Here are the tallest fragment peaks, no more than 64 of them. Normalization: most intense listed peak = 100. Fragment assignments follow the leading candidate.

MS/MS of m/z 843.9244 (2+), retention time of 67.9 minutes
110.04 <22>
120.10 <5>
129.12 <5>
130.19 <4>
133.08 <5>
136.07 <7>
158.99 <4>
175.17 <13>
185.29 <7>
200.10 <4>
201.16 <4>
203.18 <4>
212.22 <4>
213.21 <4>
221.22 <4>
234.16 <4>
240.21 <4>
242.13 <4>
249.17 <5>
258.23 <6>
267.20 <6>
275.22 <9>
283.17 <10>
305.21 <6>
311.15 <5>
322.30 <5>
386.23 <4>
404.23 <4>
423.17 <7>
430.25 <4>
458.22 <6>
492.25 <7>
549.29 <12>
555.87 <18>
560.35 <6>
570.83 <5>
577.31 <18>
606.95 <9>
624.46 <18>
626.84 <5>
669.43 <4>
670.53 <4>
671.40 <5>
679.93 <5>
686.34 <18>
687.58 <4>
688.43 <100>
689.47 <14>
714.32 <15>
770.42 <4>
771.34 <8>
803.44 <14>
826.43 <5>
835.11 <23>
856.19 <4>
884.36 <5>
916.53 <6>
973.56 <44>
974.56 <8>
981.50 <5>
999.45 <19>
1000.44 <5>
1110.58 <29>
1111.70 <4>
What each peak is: H immonium 110.04, Y immonium 136.07, y1 175.17, a2 283.17, y2-NH3 305.21, b2 311.15, y2 322.30, y4 492.25, a4 549.29, y10²⁺ 555.87, b4 577.31, y11²⁺ 624.46, y6-NH3 671.40, a5 686.34, y6 688.43, y6+i 689.47, b5 714.32, y13²⁺ 770.42, b6 771.34, y7 803.44, p-H2O²⁺ 835.11, b7 884.36, y8 916.53, y9 973.56, y9+i 974.56, b8-H2O 981.50, b8 999.45, b8+i 1000.44, y10 1110.58, y10+i 1111.70
Best hit: FYEHHGIDPVGIFR (99%)
Modifications: none | Calculated monoisotopic mass: 1685.8314 Da | Error: +1.7 ppm | Explained intensity: 74% | Bond coverage: 11 of 13 | Neutral mass: 1685.834 Da | Stretches of unproven order: P9-V10, G11-I12

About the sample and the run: Species: Salmonella phage SPN3US. Sample conditions: material: cells; medium: M9CA medium with glucose. Enzyme: trypsin. The data come from Orbitrap Fusion Lumos. Fragment m/z values are accurate only to about 0.5.